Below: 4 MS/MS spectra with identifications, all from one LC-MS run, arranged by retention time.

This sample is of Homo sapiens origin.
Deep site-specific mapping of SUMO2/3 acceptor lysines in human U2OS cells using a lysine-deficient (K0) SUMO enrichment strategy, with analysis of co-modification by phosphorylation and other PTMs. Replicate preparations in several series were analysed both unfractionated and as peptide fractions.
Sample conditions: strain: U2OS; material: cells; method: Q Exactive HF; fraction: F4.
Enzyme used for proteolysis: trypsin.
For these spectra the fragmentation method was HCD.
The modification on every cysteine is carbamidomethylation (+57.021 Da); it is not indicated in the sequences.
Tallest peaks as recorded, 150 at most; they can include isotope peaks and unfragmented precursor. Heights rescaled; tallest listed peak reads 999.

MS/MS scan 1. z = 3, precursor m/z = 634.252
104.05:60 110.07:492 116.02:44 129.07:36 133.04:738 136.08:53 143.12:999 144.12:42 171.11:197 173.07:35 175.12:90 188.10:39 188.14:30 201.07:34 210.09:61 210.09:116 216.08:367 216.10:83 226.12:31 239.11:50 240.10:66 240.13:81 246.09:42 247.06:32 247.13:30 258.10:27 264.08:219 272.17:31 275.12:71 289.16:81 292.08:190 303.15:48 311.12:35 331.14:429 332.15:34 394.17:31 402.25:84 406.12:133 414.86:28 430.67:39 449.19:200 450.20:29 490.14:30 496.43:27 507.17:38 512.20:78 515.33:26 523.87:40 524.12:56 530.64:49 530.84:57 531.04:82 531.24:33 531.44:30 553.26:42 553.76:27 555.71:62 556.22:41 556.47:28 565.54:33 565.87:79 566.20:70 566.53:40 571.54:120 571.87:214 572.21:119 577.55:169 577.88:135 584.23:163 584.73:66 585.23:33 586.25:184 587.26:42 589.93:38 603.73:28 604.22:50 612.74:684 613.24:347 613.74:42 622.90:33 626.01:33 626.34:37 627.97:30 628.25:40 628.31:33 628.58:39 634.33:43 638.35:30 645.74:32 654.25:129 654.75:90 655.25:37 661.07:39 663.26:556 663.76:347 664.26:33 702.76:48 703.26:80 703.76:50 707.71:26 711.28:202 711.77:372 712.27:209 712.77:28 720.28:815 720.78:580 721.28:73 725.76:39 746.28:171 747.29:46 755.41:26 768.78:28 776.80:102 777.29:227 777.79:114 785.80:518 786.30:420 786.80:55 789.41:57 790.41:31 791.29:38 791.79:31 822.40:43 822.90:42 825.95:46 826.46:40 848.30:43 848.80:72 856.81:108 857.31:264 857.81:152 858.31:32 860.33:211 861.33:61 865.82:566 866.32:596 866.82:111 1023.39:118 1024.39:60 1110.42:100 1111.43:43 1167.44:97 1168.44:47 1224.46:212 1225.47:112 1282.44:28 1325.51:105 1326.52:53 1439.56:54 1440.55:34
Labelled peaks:
175.12  y1 +R
289.16  y2 +N
449.19  y3 +C
586.25  y4 +H
746.28  y5 +C
860.33  y6 +N
430.67  y6^2
1023.39  y7 +Y
512.20  y7^2
1110.42  y8 +S
555.71  y8^2
1167.44  y9 +G
584.23  y9^2
1224.46  y10 +G
612.74  y10^2
1325.51  y11 +T
663.26  y11^2
1439.56  y12 +N
720.28  y12^2
785.80  y13^2 +M
865.82  y14^2 +C
577.55  y14^3
171.11  b2 +GI
331.14  b3 +C
603.73  y10-H2O^2
604.22  y10-NH3^2
654.25  y11-H2O^2
711.28  y12-H2O^2
711.77  y12-NH3^2
776.80  y13-H2O^2
777.29  y13-NH3^2
856.81  y14-H2O^2
857.31  y14-NH3^2
143.12  a2
303.15  a3
628.25  precursor-H2O^3
188.10  int(NT-CO)
216.10  int(NT)
246.09  int(MN)
264.08  int(CM-CO)
292.08  int(CM)
406.12  int(CMN)
507.17  int(CMNT)
104.05  Imm-M
110.07  Imm-H
133.04  Imm-C(cam)
136.08  Imm-Y
144.12  a2 M+1
332.15  b3 M+1
450.20  y3 M+1
556.22  y8^2 M+1
577.88  y14^3 M+1
584.73  y9^2 M+1
585.23  y9^2 M+2
587.26  y4 M+1
613.24  y10^2 M+1
613.74  y10^2 M+2
628.58  precursor-H2O^3 M+1
654.75  y11-H2O^2 M+1
655.25  y11-H2O^2 M+2
663.76  y11^2 M+1
664.26  y11^2 M+2
712.27  y12-NH3^2 M+1
712.77  y12-NH3^2 M+2
720.78  y12^2 M+1
721.28  y12^2 M+2
747.29  y5 M+1
777.79  y13-NH3^2 M+1
786.30  y13^2 M+1
786.80  y13^2 M+2
857.81  y14-NH3^2 M+1
858.31  y14-NH3^2 M+2
861.33  y6 M+1
866.32  y14^2 M+1
866.82  y14^2 M+2
1024.39  y7 M+1
1111.43  y8 M+1
1168.44  y9 M+1
1225.47  y10 M+1
1326.52  y11 M+1
1440.55  y12 M+1
Candidates:
- GICMNTGGSYNCHCNR, probability 99%
Mods: only the fixed ones; Chemical formula: C72H113N27O26S4; Intensity explained: 80%; Protein: Latent-transforming growth factor beta-binding protein 3 (LTBP3, Q9NS15)

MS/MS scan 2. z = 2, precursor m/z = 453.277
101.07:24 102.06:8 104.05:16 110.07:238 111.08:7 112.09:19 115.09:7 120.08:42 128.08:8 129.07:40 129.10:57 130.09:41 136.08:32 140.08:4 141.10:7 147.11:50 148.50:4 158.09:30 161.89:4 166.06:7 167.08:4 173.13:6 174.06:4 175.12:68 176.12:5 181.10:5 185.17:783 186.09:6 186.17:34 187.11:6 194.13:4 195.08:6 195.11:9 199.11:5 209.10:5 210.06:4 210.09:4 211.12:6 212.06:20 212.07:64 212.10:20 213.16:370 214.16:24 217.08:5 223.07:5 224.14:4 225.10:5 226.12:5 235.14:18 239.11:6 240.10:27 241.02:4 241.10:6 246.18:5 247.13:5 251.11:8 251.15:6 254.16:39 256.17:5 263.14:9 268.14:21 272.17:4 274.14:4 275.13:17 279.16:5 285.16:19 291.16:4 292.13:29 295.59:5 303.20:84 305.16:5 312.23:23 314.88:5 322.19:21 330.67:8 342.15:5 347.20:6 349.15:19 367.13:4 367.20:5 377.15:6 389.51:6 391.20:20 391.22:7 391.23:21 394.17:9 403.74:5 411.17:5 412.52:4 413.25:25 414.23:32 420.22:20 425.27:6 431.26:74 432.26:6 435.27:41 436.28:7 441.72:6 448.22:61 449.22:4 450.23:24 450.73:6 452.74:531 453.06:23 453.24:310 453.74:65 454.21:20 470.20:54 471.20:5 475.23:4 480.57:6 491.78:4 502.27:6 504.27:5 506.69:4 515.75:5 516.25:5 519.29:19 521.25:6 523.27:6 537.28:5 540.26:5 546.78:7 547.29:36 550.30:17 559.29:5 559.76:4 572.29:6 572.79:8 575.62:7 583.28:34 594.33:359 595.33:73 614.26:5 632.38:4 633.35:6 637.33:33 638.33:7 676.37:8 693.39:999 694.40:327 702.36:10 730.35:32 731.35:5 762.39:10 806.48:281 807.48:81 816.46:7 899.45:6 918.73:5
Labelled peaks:
147.11  y1 +K
246.18  y2 +V
303.20  y3 +G
431.26  y4 +Q
594.33  y5 +Y
693.39  y6 +V
347.20  y6^2
806.48  y7 +L
403.74  y7^2
213.16  b2 +VL
312.23  b3 +V
129.10  y1-H2O
130.09  y1-NH3
413.25  y4-H2O
414.23  y4-NH3
676.37  y6-NH3
185.17  a2
158.09  int(QG-CO)
186.09  int(QG)
235.14  int(VY-CO)
263.14  int(VY)
285.16  int(QGV)
292.13  int(YQ)
349.15  int(YQG)
391.20  int(VYQ)
448.22  int(VYQG)
101.07  Imm-Q
136.08  Imm-Y
186.17  a2 M+1
214.16  b2 M+1
432.26  y4 M+1
449.22  int(VYQG) M+1
595.33  y5 M+1
694.40  y6 M+1
807.48  y7 M+1
Candidates:
- VLVYQGVK, probability 99%
Mods: none; Chemical formula: C43H72N10O11; Intensity explained: 62%; Protein: E3 ubiquitin-protein ligase SHPRH (SHPRH, Q149N8)

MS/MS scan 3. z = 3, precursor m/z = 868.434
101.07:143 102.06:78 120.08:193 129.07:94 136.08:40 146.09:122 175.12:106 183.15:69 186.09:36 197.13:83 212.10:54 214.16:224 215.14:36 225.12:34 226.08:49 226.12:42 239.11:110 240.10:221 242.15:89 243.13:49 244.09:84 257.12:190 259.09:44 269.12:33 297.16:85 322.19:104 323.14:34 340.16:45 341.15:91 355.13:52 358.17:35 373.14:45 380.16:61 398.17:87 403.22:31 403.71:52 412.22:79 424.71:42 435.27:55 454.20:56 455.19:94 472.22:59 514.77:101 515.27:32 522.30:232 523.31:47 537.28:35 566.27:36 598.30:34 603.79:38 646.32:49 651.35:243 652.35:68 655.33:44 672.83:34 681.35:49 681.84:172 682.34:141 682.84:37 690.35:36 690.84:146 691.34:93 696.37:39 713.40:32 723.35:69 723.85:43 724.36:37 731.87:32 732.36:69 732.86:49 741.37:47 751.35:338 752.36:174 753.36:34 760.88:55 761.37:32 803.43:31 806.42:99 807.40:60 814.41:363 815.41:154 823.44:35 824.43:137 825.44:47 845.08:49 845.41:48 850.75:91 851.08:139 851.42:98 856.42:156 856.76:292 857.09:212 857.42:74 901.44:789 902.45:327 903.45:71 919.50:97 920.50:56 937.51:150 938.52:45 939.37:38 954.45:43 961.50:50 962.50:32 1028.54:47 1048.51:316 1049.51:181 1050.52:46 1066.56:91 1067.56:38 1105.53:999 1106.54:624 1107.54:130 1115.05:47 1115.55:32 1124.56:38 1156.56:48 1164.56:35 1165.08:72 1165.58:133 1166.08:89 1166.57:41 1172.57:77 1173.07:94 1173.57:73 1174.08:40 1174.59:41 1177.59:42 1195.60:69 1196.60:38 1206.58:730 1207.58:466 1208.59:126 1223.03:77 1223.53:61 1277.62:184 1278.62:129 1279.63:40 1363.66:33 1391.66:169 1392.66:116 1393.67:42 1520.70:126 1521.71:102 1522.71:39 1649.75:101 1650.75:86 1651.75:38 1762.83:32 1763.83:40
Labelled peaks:
175.12  y1 +R
322.19  y2 +F
435.27  y3 +L
522.30  y4 +S
651.35  y5 +E
814.41  y6 +Y
901.44  y7 +S
1048.51  y8 +F
1105.53  y9 +G
1206.58  y10 +T
603.79  y10^2
1277.62  y11 +A
1391.66  y12 +N
1520.70  y13 +E
1649.75  y14 +E
1762.83  y15 +I
655.33  b10-NH3^2
690.35  b11-H2O^2
741.37  b12-NH3^2
186.09  int(NA)
214.16  int(QI-CO)
215.14  int(IE-CO)
225.12  int(IE-H2O)
226.08  int(EN-H2O)
242.15  int(QI)
243.13  int(IE)
244.09  int(EN)
259.09  int(EE)
355.13  int(EEN-H2O)
373.14  int(EEN)
101.07  Imm-Q
102.06  Imm-E
120.08  Imm-F
136.08  Imm-Y
523.31  y4 M+1
652.35  y5 M+1
815.41  y6 M+1
902.45  y7 M+1
903.45  y7 M+2
1049.51  y8 M+1
1050.52  y8 M+2
1106.54  y9 M+1
1107.54  y9 M+2
1207.58  y10 M+1
1208.59  y10 M+2
1278.62  y11 M+1
1279.63  y11 M+2
1392.66  y12 M+1
1393.67  y12 M+2
1521.71  y13 M+1
1522.71  y13 M+2
1650.75  y14 M+1
1651.75  y14 M+2
1763.83  y15 M+1
Candidates:
- (+43.01)-YHKQIKIEENATGFSYESLFR, probability 99%
Mods: carbamylation on the N-terminus; Chemical formula: C118H175N31O36; Intensity explained: 55%; Protein: MIT domain-containing protein 1 (MITD1, Q8WV92)

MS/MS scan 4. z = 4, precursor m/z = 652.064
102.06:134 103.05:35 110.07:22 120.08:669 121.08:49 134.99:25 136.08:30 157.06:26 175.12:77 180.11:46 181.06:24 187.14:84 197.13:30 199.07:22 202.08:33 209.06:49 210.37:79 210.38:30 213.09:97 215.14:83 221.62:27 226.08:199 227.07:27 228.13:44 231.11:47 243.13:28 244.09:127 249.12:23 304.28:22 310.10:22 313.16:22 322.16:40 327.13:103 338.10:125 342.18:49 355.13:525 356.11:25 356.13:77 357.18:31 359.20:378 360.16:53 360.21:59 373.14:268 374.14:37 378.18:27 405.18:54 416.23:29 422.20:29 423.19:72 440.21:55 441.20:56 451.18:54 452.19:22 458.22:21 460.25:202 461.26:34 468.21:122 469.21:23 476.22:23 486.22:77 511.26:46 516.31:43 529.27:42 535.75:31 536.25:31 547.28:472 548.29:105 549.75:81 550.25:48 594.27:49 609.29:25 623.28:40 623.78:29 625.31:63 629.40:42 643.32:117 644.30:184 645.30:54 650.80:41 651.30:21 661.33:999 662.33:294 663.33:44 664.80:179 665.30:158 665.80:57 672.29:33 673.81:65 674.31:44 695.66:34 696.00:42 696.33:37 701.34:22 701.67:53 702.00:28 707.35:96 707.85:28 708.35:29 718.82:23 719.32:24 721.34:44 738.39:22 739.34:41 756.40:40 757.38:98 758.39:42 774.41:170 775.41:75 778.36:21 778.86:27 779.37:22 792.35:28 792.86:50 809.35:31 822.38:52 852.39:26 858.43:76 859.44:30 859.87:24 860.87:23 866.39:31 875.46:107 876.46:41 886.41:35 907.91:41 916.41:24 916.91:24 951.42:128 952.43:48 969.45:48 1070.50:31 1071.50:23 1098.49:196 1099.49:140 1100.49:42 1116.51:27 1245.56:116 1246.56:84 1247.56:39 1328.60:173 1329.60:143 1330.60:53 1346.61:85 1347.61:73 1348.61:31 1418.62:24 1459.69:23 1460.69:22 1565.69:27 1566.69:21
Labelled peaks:
175.12  y1 +R
359.20  y3 +PS
180.11  y3^2
460.25  y4 +T
547.28  y5 +S
661.33  y6 +N
774.41  y7 +L
875.46  y8 +T
244.09  b2 +EN
373.14  b3 +E
486.22  b4 +L
718.82  b12^2
792.35  b13^2 +F
916.41  b15^2 +FT
342.18  y3-NH3
221.62  y4-H2O^2
529.27  y5-H2O
643.32  y6-H2O
644.30  y6-NH3
322.16  y6-H2O^2
756.40  y7-H2O
757.38  y7-NH3
858.43  y8-NH3
226.08  b2-H2O
227.07  b2-NH3
355.13  b3-H2O
356.11  b3-NH3
468.21  b4-H2O
1418.62  b12-H2O
1565.69  b13-H2O
907.91  b15-NH3^2
102.06  a1
458.22  a4
187.14  int(TL-CO)
197.13  int(TL-H2O)
202.08  int(NS)
213.09  int(PD)
215.14  int(TL)
228.13  int(LN)
231.11  int(FT-H2O)
243.13  int(EL)
249.12  int(FT)
357.18  int(NEL)
360.16  int(PDF)
594.27  int(PDFPH)
707.35  int(PDFPHI)
739.34  int(PHIDEF)
110.07  Imm-H
120.08  Imm-F
121.08  Imm-F M+1
356.13  b3-H2O M+1
360.21  y3 M+1
374.14  b3 M+1
461.26  y4 M+1
469.21  b4-H2O M+1
548.29  y5 M+1
645.30  y6-NH3 M+1
662.33  y6 M+1
663.33  y6 M+2
708.35  int(PDFPHI) M+1
719.32  b12^2 M+1
758.39  y7-NH3 M+1
775.41  y7 M+1
792.86  b13^2 M+1
859.44  y8-NH3 M+1
876.46  y8 M+1
916.91  b15^2 M+1
1566.69  b13-H2O M+1
Candidates:
- ENELPDFPHIDEFFTLNSTPSR, probability 99%
Mods: none; Chemical formula: C117H169N29O39; Intensity explained: 63%; Protein: Myb/SANT-like DNA-binding domain-containing protein 4 (MSANTD4, Q8NCY6)